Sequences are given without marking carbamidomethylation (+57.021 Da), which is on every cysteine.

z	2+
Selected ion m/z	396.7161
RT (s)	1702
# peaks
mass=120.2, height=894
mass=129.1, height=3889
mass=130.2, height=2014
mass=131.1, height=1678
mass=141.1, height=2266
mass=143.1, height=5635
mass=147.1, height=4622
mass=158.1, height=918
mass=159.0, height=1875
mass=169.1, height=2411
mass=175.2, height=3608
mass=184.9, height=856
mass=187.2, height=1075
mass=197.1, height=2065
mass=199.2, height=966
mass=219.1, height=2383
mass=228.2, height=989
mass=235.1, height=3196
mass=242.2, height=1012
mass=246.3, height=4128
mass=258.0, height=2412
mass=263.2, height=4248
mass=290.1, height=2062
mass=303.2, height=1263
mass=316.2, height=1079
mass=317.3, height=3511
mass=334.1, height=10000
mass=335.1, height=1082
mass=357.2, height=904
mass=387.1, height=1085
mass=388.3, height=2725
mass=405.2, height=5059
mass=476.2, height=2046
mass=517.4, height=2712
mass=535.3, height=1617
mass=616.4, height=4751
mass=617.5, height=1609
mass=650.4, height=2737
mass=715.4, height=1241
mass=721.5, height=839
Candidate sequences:
- AADFAAVK (near certain, 99%)
Modifications: none; Explained intensity: 41%; Bond coverage: 7 of 7; Protein's organism: Mycolicibacterium smegmatis; Measured neutral mass: 791.418 Da; Order not shown by the fragments: none
Peaks accounted for: b2 = 143.1; b4 = 405.2; y1 = 147.1; y2 = 246.3; y1-H2O = 129.1; y3 = 317.3; y6 = 650.4; y4 = 388.3; b3 = 258.0; b5 = 476.2; y5 = 535.3; y2-H2O = 228.2; F immonium = 120.2; y7 = 721.5

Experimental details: The sample was sourced from Mycolicibacterium smegmatis. The sample: material: whole cells; medium: Middlebrook 7H9; time: mid-exponential phase (OD600 0.8); genotype: wild type. The enzyme used for digestion was trypsin. The instrument used was Orbitrap Fusion. Fragments were measured at unit resolution, so match them within 0.5 m/z.